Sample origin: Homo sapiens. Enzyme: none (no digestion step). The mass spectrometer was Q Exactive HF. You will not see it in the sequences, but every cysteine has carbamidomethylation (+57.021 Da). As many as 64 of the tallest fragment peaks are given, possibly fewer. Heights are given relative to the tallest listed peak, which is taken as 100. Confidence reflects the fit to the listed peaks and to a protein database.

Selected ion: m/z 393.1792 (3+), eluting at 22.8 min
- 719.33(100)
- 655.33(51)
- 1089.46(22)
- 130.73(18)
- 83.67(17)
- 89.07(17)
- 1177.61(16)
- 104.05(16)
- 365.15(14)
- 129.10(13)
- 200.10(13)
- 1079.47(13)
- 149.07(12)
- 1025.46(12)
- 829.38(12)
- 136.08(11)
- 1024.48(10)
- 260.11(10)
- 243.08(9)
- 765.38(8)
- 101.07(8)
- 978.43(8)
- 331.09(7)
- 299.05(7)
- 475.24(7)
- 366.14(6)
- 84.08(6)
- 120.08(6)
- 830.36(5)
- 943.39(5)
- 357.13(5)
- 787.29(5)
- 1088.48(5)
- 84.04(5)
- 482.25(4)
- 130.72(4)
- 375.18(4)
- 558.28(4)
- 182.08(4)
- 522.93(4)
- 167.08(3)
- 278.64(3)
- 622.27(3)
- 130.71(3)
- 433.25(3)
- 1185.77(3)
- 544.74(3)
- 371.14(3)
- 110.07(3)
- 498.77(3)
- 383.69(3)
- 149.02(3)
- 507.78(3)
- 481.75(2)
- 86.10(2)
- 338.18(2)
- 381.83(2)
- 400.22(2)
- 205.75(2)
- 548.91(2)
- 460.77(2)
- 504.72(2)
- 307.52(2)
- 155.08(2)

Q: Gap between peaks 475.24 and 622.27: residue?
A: The distance between the peaks is 147.03, which fits the residue mass of methionine (M) with oxidation, 147.04.

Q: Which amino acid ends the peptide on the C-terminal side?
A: Tyrosine [Y].

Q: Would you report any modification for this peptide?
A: Yes. Modification(s): oxidation on M6.

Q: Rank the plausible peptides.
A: AQMQPM[Oxidation]HRY
Confidence: 99%

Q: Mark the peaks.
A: 84.04 -> imm Q-NH3 | 101.07 -> imm Q | 104.05 -> imm M | 110.07 -> imm H | 136.08 -> imm Y | 182.08 -> y1 | 200.10 -> b2 | 338.18 -> y2 | 475.24 -> y3 | 558.28 -> y4-CH4SO | 622.27 -> y4 | 655.33 -> y5-CH4SO | 719.33 -> y5 | 830.36 -> y6-NH3 | 978.43 -> y7 | 1089.46 -> y8-NH3